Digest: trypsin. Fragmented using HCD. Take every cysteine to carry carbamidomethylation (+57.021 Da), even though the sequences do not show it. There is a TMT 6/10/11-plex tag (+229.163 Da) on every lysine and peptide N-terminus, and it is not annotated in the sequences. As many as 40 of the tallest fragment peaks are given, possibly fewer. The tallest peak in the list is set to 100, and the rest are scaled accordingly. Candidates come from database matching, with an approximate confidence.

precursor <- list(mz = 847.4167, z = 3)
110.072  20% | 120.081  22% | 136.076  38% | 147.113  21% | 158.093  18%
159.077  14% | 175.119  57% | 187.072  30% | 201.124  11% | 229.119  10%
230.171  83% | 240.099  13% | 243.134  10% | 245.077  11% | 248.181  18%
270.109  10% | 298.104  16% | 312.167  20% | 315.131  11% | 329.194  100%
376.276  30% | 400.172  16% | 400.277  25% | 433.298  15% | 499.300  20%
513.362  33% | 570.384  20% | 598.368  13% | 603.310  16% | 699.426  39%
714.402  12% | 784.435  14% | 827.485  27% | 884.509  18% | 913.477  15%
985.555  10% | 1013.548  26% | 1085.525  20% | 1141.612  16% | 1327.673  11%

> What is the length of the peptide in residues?
Residues: 23.

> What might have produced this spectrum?
GLIGEQGEQGEQGDEGEVGIPGR
Match probability: 99%

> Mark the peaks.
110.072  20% n/a | 120.081  22% n/a | 136.076  38% n/a | 147.113  21% n/a | 158.093  18% y1-NH3
159.077  14% internal GE-CO | 175.119  57% y1 | 187.072  30% internal GE | 201.124  11% internal EV-CO | 229.119  10% internal EV
230.171  83% whole tag | 240.099  13% n/a | 243.134  10% n/a | 245.077  11% internal DE | 248.181  18% n/a
270.109  10% n/a | 298.104  16% n/a | 312.167  20% y3-NH3 | 315.131  11% internal GEQ | 329.194  100% y3
376.276  30% n/a | 400.172  16% n/a | 400.277  25% b2 | 433.298  15% n/a | 499.300  20% y5
513.362  33% b3 | 570.384  20% b4 | 598.368  13% y6 | 603.310  16% n/a | 699.426  39% b5
714.402  12% n/a | 784.435  14% y8 | 827.485  27% b6 | 884.509  18% b7 | 913.477  15% y9
985.555  10% a8 | 1013.548  26% b8 | 1085.525  20% y11 | 1141.612  16% b9 | 1327.673  11% b11

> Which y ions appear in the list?
y1, y3, y5, y6, y8, y9 and y11.

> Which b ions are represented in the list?
b2, b3, b4, b5, b6, b7, b8, b9 and b11.

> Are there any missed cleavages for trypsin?
None were missed.